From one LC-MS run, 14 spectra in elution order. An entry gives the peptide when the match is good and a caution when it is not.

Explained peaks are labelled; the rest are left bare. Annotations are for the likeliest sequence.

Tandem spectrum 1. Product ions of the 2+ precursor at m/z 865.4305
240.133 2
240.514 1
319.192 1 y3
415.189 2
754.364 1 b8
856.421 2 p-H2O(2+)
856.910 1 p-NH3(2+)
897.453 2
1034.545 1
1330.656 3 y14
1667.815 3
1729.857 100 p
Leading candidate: AAEKPAEGAAPTTDTTAK (0.60)

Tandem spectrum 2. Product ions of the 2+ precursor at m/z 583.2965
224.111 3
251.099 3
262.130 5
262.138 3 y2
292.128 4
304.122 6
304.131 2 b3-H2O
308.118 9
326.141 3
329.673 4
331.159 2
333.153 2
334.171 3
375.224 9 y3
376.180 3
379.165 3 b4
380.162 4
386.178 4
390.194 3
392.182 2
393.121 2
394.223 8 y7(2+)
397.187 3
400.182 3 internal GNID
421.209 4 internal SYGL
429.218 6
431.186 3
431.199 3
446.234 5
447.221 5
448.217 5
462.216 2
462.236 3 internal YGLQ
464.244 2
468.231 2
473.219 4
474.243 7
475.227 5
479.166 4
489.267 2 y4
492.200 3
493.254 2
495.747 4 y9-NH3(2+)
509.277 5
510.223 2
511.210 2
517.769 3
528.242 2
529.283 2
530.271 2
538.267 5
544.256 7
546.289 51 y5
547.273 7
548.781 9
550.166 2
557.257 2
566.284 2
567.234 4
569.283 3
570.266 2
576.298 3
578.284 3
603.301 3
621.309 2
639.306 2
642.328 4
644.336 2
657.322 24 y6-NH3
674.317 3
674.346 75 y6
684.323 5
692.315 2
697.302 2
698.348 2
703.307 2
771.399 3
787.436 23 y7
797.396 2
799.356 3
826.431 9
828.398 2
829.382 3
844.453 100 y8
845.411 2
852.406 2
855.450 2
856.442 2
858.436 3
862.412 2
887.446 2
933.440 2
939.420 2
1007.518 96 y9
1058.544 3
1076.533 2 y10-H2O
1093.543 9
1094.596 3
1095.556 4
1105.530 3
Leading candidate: ASYGLQGNIDK (0.99)
Error: +0.8 ppm

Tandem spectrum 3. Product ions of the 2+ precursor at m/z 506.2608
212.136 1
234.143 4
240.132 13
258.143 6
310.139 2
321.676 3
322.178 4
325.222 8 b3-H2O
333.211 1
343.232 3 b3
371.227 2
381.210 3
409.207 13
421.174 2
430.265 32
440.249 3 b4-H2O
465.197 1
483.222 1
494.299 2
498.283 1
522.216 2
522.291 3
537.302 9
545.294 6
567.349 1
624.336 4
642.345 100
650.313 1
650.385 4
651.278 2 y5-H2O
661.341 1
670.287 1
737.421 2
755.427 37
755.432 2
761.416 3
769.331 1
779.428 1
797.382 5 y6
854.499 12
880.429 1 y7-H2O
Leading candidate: ITKDYDTR (0.90)
Error: +3.7 ppm
Protein: Uncharacterized protein (Fjoh_4152, A5FCA4)
Probable co-eluting peptide: GTVLPDPVKS, charge 2, m/z 506.79; its peaks: y2 234.143, b3 258.143, y3 333.211, b4 371.227, y4 430.265, y5 545.294, y6 642.345, y7 755.432, b8 779.428, y8 854.499

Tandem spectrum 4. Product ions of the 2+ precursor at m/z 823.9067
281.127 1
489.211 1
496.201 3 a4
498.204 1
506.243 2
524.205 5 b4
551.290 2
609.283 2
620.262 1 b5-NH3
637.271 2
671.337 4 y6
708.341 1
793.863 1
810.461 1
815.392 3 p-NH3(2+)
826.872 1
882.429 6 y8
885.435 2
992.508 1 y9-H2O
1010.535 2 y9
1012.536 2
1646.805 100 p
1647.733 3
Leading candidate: MMNFIKPNPNPSEK (0.90)
Error: +2.0 ppm
Protein: Peptidase family M1, membrane alanine aminopeptidase (Fjoh_1191, A5FKP8)

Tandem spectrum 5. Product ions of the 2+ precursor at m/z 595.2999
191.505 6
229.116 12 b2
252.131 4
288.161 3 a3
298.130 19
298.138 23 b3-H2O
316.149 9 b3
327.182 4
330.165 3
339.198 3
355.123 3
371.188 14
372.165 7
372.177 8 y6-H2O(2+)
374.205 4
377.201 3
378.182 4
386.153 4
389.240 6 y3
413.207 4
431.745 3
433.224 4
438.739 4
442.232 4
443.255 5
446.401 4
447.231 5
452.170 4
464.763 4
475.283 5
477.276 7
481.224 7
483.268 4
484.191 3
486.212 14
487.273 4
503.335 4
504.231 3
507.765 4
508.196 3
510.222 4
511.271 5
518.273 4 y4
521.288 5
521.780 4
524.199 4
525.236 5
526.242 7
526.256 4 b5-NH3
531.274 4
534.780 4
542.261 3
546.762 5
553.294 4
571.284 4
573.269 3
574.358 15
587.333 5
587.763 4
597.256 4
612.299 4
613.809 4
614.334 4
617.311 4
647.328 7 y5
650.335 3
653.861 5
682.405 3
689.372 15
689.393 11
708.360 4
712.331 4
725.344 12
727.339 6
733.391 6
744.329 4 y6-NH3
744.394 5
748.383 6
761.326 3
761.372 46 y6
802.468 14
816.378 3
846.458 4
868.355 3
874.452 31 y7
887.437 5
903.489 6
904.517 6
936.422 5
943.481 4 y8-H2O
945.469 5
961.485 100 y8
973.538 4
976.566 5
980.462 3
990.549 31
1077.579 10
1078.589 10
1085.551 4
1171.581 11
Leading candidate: DLSINEELEK (0.99)
Error: -1.8 ppm
Protein: UvrABC system protein B (uvrB, A0A1J7BRE5)
Probable co-eluting peptide: LSSTLDVNITK, charge 2, m/z 595.83; its peaks: y5 574.358, b6 617.311, y7 802.468, y9 990.549, y10 1077.579

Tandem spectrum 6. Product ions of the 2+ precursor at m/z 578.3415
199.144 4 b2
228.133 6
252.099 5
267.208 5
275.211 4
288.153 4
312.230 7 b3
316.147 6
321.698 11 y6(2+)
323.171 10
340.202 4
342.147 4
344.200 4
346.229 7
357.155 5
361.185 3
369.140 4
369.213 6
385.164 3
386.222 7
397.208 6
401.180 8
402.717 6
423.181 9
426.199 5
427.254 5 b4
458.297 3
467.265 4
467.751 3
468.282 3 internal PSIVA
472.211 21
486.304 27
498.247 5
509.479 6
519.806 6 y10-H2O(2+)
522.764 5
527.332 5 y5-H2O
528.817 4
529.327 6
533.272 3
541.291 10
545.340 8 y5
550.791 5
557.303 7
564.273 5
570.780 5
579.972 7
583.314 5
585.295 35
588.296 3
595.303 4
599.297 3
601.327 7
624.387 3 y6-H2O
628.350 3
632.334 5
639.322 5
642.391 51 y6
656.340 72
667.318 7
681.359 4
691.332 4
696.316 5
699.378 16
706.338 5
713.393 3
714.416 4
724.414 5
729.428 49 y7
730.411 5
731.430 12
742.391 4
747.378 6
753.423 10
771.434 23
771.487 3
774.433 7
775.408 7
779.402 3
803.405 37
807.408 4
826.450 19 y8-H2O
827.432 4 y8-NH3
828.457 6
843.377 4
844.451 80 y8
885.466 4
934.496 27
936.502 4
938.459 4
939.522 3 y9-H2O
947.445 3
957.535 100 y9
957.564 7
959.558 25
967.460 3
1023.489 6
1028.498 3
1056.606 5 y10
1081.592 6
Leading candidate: VVIDSPSIVAR (0.99)
Error: +2.2 ppm
Protein: Cell shape-determining protein MreB (mreB, A0A1B2TXW2)

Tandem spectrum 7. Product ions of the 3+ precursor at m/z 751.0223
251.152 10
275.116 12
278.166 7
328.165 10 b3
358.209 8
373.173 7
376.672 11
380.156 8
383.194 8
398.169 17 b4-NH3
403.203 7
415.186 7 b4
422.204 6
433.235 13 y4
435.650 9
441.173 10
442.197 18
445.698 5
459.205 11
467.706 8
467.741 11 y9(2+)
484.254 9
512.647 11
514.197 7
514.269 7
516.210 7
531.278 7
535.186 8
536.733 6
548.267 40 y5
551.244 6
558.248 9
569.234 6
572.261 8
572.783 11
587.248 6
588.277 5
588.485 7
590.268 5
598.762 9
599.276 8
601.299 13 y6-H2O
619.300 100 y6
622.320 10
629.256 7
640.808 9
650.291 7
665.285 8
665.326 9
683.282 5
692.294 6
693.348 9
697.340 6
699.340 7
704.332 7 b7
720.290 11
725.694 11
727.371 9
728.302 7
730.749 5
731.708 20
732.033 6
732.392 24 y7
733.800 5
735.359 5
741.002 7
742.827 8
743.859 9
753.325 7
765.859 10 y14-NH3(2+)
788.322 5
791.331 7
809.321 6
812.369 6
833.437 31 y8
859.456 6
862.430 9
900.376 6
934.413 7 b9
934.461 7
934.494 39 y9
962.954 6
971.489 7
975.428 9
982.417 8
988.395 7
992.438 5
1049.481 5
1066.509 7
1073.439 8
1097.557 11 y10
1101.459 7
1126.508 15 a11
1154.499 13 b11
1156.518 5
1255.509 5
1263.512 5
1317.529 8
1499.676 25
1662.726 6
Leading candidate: NNVSSTTTEGYYTTLADAQSK (0.99)
Error: +7.2 ppm
Protein: T9SS type B sorting domain-containing protein (Fjoh_4934, A5FA40)

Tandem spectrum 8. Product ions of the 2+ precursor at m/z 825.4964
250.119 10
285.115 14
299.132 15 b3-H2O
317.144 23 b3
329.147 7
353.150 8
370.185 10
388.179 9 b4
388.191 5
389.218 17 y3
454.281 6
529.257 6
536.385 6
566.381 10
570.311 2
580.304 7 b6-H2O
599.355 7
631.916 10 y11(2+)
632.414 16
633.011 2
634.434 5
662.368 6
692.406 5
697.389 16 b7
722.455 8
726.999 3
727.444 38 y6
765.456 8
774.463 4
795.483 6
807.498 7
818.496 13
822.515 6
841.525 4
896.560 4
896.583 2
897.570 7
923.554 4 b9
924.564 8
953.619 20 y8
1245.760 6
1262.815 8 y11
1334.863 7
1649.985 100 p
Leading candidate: STQAPIVILPIKNQK (0.90)
Error: -5.7 ppm
Protein: Carbamoyltransferase (Fjoh_3910, A5FCZ2)

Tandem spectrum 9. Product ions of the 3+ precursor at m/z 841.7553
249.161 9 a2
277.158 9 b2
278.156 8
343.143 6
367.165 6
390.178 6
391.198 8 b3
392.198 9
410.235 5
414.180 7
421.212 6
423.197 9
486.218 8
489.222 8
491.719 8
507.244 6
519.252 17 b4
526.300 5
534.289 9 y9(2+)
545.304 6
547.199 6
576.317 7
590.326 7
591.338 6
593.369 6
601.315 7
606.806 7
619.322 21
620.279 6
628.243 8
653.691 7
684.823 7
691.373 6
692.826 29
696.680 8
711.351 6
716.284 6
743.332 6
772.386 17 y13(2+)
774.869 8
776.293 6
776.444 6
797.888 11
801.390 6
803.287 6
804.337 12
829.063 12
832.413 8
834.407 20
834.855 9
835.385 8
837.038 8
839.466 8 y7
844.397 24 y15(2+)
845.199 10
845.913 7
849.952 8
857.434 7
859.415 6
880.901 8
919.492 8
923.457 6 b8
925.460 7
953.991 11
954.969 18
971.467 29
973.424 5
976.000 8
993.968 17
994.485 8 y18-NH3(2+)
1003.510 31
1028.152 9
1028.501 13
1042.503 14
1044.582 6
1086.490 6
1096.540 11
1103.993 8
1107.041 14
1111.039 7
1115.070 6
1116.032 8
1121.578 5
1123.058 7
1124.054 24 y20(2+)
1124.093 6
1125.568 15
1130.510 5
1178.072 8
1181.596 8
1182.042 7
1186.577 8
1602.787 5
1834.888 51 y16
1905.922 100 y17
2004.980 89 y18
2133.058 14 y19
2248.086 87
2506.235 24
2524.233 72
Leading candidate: YINQVAFSGAEEFLDKYKDSAK (0.90)
Error: +4.4 ppm

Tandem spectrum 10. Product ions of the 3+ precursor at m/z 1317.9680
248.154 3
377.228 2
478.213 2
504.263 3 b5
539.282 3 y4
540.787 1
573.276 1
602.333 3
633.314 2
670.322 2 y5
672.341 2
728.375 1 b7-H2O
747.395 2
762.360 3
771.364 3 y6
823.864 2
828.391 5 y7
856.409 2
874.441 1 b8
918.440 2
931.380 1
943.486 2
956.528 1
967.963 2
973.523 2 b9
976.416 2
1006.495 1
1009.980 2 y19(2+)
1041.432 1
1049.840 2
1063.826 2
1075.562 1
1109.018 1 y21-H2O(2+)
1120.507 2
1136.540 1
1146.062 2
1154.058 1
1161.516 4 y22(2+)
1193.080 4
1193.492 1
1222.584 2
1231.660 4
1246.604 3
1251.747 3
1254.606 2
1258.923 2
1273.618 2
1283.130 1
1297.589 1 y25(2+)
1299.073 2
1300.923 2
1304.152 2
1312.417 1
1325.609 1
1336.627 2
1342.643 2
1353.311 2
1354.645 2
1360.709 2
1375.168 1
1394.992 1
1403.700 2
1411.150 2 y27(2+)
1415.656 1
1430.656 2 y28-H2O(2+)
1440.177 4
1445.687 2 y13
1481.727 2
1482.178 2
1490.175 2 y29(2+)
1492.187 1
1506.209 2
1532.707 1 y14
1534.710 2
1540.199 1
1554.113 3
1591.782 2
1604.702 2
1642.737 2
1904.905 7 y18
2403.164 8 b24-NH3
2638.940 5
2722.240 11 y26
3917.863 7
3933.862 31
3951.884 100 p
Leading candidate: ITTTSIEQVTGVQNGTSESNASTLSGANFDLGTMYQTK (0.90)
Error: +3.3 ppm
Protein: Long-chain fatty acid transport protein (SAMN05444388_101530, A0A1M5GR50)

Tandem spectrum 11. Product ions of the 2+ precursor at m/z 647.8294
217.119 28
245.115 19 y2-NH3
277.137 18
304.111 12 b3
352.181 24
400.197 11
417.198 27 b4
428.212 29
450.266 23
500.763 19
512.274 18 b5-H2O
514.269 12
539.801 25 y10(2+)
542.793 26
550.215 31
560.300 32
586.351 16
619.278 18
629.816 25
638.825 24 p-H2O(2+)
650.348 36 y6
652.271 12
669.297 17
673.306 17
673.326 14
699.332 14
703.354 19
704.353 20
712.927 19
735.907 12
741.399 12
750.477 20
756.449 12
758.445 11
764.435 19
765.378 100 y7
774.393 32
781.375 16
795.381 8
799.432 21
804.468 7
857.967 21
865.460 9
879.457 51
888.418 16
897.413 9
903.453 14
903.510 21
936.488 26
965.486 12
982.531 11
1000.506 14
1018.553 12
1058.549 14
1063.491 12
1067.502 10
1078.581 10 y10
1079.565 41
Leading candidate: TDSLLDFAGLDK (0.90)
Error: -0.8 ppm
Protein: Uncharacterized protein (Fjoh_4324, A5FBU3)

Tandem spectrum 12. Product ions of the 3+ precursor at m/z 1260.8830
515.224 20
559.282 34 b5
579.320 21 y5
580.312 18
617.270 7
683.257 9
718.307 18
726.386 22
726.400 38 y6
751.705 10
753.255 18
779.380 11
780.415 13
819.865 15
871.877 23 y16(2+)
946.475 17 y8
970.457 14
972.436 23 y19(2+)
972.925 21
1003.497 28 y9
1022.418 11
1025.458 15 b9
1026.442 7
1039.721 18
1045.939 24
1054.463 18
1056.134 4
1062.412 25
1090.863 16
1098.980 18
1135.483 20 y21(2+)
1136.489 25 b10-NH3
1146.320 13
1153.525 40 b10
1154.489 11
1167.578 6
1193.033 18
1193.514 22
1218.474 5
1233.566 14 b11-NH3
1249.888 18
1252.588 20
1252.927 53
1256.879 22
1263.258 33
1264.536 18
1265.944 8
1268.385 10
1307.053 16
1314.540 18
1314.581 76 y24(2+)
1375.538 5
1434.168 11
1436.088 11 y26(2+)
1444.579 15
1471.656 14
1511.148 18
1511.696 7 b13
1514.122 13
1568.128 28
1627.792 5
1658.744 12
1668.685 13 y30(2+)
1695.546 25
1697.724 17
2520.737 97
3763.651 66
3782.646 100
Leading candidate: VMTINSTYDQPFNYYGGSGTDDTSYGGYFGYALR (0.90)
Error: -2.4 ppm
Protein: TonB-linked outer membrane protein, SusC/RagA family (SAMN05444388_102376, A0A1M5J463)

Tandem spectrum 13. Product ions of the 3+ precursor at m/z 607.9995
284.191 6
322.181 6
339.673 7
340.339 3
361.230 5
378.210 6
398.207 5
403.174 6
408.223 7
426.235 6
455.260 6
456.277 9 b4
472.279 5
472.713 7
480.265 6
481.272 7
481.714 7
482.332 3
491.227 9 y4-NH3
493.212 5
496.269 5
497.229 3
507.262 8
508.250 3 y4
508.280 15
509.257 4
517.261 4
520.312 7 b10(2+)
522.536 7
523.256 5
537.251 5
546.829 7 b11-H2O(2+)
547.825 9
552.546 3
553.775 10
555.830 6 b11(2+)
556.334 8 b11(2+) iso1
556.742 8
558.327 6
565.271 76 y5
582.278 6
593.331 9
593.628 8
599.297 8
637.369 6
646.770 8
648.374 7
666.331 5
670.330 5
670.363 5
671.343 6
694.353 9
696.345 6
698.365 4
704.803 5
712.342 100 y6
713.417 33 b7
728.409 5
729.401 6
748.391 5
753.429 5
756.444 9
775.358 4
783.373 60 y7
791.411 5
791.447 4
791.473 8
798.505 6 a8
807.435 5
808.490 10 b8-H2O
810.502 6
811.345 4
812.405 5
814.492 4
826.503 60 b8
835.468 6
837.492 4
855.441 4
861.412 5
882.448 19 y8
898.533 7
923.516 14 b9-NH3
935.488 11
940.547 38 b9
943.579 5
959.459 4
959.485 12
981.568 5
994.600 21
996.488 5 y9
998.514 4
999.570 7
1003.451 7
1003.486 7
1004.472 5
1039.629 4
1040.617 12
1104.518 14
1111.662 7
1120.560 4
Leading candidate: KLDVLSGLNVAFGGEFR (0.99)
Error: -1.0 ppm

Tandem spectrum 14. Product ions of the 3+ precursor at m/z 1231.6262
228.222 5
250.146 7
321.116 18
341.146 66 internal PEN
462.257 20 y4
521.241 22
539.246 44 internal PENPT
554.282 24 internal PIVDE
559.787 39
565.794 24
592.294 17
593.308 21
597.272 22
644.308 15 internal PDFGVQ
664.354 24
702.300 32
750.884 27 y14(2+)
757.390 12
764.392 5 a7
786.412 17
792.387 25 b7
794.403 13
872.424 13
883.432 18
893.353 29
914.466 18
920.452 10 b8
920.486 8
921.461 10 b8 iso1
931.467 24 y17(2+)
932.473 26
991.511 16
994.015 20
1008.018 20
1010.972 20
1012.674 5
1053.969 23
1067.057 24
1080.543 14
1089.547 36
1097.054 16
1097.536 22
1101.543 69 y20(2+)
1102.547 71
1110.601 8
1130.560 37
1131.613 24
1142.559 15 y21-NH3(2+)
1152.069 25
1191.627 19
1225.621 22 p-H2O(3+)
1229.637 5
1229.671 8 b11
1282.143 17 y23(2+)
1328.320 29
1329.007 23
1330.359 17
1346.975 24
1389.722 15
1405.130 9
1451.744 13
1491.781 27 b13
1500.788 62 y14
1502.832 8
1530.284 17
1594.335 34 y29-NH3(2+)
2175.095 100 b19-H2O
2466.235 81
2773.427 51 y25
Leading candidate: YLPDFGVQPIVYVPENPTYPIVDEGLVSEISDK (0.90)
Error: +0.5 ppm

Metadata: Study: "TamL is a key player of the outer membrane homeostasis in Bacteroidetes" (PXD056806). The analysed material came from Flavobacterium johnsoniae. Conditions of this sample: medium: CYE medium. The protein sample was treated with trypsin for digestion. Data were collected on timsTOF Pro.